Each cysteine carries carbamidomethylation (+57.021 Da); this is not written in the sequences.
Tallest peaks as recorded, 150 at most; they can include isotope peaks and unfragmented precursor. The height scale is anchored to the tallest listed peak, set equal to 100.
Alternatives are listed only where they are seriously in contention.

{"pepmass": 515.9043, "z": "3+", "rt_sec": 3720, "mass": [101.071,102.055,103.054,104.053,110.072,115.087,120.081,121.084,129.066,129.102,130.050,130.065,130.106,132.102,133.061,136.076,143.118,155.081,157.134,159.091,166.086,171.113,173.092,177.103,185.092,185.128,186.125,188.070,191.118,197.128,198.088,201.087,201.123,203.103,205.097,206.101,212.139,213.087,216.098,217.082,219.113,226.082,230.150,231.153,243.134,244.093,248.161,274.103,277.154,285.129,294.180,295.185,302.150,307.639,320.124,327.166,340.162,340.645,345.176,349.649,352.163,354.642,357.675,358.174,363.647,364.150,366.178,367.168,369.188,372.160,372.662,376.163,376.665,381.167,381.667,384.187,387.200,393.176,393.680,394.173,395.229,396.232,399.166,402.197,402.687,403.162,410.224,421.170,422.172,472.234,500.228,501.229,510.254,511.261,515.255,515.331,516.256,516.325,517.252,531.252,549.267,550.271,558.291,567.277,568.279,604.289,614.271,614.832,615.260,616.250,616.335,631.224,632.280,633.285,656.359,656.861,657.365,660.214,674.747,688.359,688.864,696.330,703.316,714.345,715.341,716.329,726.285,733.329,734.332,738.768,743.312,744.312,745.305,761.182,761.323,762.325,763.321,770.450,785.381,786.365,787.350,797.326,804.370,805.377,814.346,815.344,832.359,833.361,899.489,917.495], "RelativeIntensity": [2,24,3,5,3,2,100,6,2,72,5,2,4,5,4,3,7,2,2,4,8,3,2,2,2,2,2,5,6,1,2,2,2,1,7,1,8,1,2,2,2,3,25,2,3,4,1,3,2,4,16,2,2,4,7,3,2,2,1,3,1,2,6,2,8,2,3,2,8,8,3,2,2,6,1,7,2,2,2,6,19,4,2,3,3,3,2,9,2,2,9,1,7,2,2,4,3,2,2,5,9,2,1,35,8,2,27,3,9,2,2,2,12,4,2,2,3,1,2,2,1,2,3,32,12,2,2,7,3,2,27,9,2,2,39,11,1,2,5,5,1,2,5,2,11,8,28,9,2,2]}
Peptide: ETRMNEAFGDTKF
Match probability: 0.99
Modifications: none | Molecular formula: C66H100N18O23S | Intensity explained: 70% | Cleavages seen: 9 of 12 | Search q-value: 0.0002 | Source protein: Transcription intermediary factor 1-beta (TRIM28, Q13263) | Protein's organism: Homo sapiens | Measured neutral mass: 1544.691 Da | Order not shown by the fragments: E1-R3, M4-N5
Peak labels: a(1) at 102.055, immonium M at 104.053, immonium F at 120.081, immonium F isotope at 121.084, y(1) at 166.086, int EA-CO at 173.092, int FG-CO at 177.103, int AF-CO at 191.118, int EA at 201.087, a(2) at 203.103, int FG at 205.097, int FG isotope at 206.101, int TK-H2O at 212.139, b(2)-H2O at 213.087, int NE-CO at 216.098, int DT at 217.082, int AF at 219.113, int NE-H2O at 226.082, int TK at 230.150, int TK isotope at 231.153, int NE at 244.093, int GDT at 274.103, y(2)-NH3 at 277.154, y(2) at 294.180, y(2) isotope at 295.185, b(5)-H2O++ at 307.639, int FGD at 320.124, int DTK-H2O at 327.166, int DTK at 345.176, y(6)++ at 357.675, y(6)++ isotope at 358.174, b(3)-H2O at 369.188, b(6)-H2O++ at 372.160, b(6)-H2O++ isotope at 372.662, b(6)++ at 381.167, b(6)++ isotope at 381.667, y(7)-H2O++ at 384.187, b(3) at 387.200, y(3) at 395.229, y(3) isotope at 396.232, int GDTK at 402.197, int FGDT at 421.170, int FGDT isotope at 422.172, b(4)-H2O at 500.228, b(4)-H2O isotope at 501.229, y(4) at 510.254, y(4) isotope at 511.261, y(5)-H2O at 549.267, y(5)-H2O isotope at 550.271, y(5) at 567.277, y(5) isotope at 568.279, a(5) at 604.289, b(5)-H2O at 614.271, b(5)-NH3 at 615.260, b(5) at 632.280, b(5) isotope at 633.285, y(6)-H2O at 696.330, y(6) at 714.345, a(6) at 733.329, a(6) isotope at 734.332, b(6)-H2O at 743.312, b(6)-H2O isotope at 744.312, b(6) at 761.323, b(6) isotope at 762.325, y(7) at 785.381, a(7) at 804.370, a(7) isotope at 805.377, b(7)-H2O at 814.346, b(7)-H2O isotope at 815.344, b(7) at 832.359, b(7) isotope at 833.361

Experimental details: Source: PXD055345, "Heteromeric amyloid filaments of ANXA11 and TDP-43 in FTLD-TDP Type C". The analysed material came from Homo sapiens. The peptides result from digestion with chymotrypsin. Measured on Q Exactive Plus (HCD).